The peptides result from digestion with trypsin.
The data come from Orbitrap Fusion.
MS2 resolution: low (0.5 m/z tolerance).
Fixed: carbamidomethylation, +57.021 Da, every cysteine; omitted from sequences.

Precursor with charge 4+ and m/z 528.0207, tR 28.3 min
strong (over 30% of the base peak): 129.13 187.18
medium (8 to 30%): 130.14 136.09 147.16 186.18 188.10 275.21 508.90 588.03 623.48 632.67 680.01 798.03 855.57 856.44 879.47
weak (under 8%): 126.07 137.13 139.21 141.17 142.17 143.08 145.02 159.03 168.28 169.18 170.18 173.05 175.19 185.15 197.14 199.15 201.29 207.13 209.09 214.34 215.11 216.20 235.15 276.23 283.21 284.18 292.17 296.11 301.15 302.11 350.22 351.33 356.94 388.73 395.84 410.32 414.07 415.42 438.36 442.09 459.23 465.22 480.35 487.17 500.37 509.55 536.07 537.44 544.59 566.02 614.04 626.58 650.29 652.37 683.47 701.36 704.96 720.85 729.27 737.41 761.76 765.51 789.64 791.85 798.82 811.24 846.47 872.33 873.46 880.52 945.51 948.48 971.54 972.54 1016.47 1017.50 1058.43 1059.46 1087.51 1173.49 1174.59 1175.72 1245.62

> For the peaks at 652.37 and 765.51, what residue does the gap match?
The difference is 113.14, which corresponds to leucine or isoleucine (L/I), residue mass 113.08.

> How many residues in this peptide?
It has 19 residues.

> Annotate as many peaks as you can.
{"y1 +K": 147.16, "y2 +K": 275.21, "y3 +Y": 438.36, "y4 +V": 537.44, "y5 +D": 652.37, "y6 +L": 765.51, "y7 +N": 879.47, "y8 +H": 1016.47, "y8(2+)": 508.90, "y10 +SA": 1174.59, "y10(2+)": 588.03, "y11 +A": 1245.62, "y11(2+)": 623.48, "y12(2+) +Y": 704.96, "y14(2+) +GE": 798.03, "y15(2+) +D": 855.57, "y17(3+) +GK": 632.67, "b2 +TI": 215.11, "b7": 701.36, "y1-H2O": 129.13, "b2-H2O": 197.14, "a2": 187.18, "Y immonium": 136.09, "y7 13C": 880.52, "y8 13C": 1017.50, "y10 13C": 1175.72}

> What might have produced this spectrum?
{"TIGKDGEYASAHNLDVYKK": 0.99}